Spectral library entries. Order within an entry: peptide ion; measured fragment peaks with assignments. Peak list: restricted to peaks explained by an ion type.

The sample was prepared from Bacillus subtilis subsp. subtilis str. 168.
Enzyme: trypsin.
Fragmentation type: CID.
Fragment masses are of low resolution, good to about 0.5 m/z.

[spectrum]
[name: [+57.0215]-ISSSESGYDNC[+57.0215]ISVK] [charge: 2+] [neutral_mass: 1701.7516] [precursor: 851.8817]
258.10; 53 b2 / 327.12; 111 b3-H2O /
333.19; 256 y3 / 543.33; 123 b5-H2O /
561.26; 148 b5 / 606.40; 115 y5 /
630.35; 128 b6-H2O / 648.48; 196 b6 /
705.41; 77 b7 / 714.43; 137 y13-H2O^2+ /
720.41; 167 y6 / 723.41; 76 y13^2+ /
766.94; 120 y14^2+ / 835.48; 671 y7 /
840.38; 55 a8 / 868.43; 94 b8 /
983.51; 146 b9 / 998.67; 278 y8 /
1055.54; 999 y9 / 1097.57; 68 b10 /
1142.67; 912 y10 / 1257.60; 161 b11 /
1271.68; 244 y11 / 1358.65; 471 y12 /
1370.63; 334 b12 / 1427.72; 61 y13-H2O /
1428.60; 62 y13-NH3 / 1445.68; 581 y13 /
1457.61; 92 b13 / 1514.70; 50 y14-H2O /
1532.86; 94 y14
ID confidence: 0.85